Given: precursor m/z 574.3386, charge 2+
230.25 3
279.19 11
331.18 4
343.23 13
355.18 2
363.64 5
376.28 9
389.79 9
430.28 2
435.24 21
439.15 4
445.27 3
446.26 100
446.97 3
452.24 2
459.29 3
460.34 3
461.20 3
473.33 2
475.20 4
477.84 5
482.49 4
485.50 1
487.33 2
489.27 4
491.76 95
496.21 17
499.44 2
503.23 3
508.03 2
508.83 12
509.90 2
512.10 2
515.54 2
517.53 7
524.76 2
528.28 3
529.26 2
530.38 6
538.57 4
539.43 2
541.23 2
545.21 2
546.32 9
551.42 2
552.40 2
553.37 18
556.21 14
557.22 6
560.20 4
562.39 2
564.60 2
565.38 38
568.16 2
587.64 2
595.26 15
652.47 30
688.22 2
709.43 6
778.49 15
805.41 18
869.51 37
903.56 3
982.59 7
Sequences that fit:
* [TMT6plex]-LPLVGC[Carbamidomethyl]LF [99%]
PTMs: a TMT 6/10/11-plex tag on the N-terminus and carbamidomethylation on C6 | Precursor error: -4.1 ppm | Explained intensity: 35% | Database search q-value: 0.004 | Precursor neutral mass: 1146.663 Da | Cleavage: one end was not made by the enzyme
Explained peaks: 279.19 (y2); 343.23 (b1); 439.15 (y3); 496.21 (y4); 553.37 (b3); 565.38 (prec-H2O++); 595.26 (y5); 652.47 (b4); 709.43 (b5); 805.41 (y7); 869.51 (b6); 982.59 (b7)

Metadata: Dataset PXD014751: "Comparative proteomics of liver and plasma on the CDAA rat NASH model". The sample comes from Rattus norvegicus. Cleavage enzyme: trypsin. MS/MS on Orbitrap Fusion Lumos, fragmentation by CID. Fragment tolerance: 0.5 m/z.